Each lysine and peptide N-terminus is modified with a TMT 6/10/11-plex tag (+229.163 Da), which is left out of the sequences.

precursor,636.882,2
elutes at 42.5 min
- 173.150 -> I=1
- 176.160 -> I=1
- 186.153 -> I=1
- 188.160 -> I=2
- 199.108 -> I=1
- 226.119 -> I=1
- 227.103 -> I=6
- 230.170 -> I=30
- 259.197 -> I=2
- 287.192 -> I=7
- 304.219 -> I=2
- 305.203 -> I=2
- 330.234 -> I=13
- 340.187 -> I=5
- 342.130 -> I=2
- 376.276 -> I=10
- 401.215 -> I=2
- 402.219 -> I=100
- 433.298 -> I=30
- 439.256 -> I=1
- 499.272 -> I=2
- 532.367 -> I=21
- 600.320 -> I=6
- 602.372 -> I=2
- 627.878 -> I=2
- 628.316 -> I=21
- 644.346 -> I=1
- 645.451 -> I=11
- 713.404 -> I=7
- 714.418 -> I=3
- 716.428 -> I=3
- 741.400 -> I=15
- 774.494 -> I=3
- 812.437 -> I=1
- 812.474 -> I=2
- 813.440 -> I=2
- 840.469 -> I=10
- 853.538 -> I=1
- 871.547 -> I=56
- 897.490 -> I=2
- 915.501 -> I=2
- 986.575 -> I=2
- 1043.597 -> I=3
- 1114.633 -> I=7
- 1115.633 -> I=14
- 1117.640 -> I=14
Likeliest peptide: GDPEIVGK
ID confidence: almost certain
Competing matches: none found
Mods: only the fixed ones; Elemental formula: C51[13C]8H99N11[15N]2O17; Theoretical neutral mass: 1271.7491 Da; Backbone bonds with an ion: 7 of 7; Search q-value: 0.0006; Protein match: LD13611p (anon-EST:Posey113, Q9W4R9); Position in protein: 368-375; Organism: Drosophila melanogaster
Assignments: {"b(2)": 402.219, "y(6)": 871.547, "tag ion": 230.170, "y(2)": 433.298, "y(3)": 532.367, "b(4)": 628.316, "b(5)": 741.400, "y(4)": 645.451, "y(1)": 376.276, "b(6)": 840.469, "b(1)": 287.192, "a(5)": 713.404, "internal-PE": 227.103, "a(4)": 600.320, "internal-PEI": 340.187, "y(5)": 774.494, "b(7)": 897.490, "a(1)": 259.197, "p-H2O++": 627.878, "a(6)": 812.474, "internal-DPE": 342.130, "y(7)": 986.575, "b(3)": 499.272, "internal-PEIV": 439.256, "internal-PE-CO": 199.108, "y(6)-H2O": 853.538}

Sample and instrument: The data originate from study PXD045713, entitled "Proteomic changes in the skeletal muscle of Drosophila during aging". The biological material was derived from Drosophila melanogaster. Experimental condition: run type: fraction series; strain: w1118; material: thorax (skeletal muscle), male; mixed conditions: age 1 week and 8 weeks; fraction: 7. The protein sample was treated with trypsin for digestion. Fragment spectra were generated by HCD and measured on Orbitrap Fusion.